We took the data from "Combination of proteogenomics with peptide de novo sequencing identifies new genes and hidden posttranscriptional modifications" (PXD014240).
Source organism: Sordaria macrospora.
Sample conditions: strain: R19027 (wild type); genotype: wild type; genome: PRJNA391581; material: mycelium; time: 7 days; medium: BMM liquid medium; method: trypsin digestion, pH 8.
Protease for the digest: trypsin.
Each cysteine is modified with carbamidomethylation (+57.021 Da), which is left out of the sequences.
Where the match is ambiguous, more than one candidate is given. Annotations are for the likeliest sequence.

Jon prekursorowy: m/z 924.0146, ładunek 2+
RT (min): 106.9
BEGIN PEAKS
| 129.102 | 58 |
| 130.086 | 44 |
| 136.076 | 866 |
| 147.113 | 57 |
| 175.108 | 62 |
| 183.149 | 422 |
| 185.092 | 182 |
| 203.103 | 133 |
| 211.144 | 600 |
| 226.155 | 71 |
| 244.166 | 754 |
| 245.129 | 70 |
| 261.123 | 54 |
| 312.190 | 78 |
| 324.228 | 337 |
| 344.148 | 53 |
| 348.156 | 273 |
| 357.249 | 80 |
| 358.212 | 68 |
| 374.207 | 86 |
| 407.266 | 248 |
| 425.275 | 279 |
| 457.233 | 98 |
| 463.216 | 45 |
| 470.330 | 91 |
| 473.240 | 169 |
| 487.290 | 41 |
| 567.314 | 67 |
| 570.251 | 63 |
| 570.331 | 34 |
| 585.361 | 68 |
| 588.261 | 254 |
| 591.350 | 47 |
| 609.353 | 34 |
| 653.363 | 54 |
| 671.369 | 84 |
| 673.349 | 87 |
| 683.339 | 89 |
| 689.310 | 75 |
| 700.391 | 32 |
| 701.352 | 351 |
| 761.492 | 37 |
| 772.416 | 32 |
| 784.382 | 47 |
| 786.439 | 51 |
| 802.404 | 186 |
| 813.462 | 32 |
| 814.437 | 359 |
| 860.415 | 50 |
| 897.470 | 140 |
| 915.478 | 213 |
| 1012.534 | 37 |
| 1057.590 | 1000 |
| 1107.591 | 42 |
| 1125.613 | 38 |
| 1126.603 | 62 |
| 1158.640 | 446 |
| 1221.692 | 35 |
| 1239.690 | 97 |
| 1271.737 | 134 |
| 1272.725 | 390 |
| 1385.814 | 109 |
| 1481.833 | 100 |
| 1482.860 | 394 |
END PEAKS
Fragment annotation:
- 147.113: y1
- 244.166: y2
- 357.249: y3
- 470.330: y4
- 585.361: y5
- 700.391: y6
- 813.462: y7
- 1057.590: y9
- 1158.640: y10
- 1271.737: y11
- 203.103: b2
- 463.216: b4
- 129.102: y1-H2O
- 130.086: y1-NH3
- 226.155: y2-H2O
- 185.092: b2-H2O
- 348.156: b3-H2O
- 671.369: b6-H2O
- 772.416: b7-H2O
- 175.108: a2
- 183.149: internal PL-CO
- 211.144: internal PL
- 245.129: internal PF
- 261.123: internal YP
- 312.190: internal LTP
- 324.228: internal PLL
- 344.148: internal IDD
- 358.212: internal PFI
- 374.207: internal YPL
- 425.275: internal PLLT
- 473.240: internal PFID
- 487.290: internal YPLL
- 701.352: internal PFIDDI
- 136.076: Y immonium
Best match: TTYPLLTPFIDDIIPK
Match probability: 99%
Also possible: n/a
Chemical formula: C89H139N17O25
Calculated monoisotopic mass: 1846.0128 Da
Precursor mass error: +1.0 ppm
Bonds covered: 12 of 15
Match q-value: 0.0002
Protein: Translation machinery-associated protein 20 (SMACR_03761, A0A8S8ZH57)
Residues: 28-43
Precursor neutral mass: 1846.015 Da
Specificity: one end was not made by the enzyme
Order taken from the database: Y3-P4, P8-F9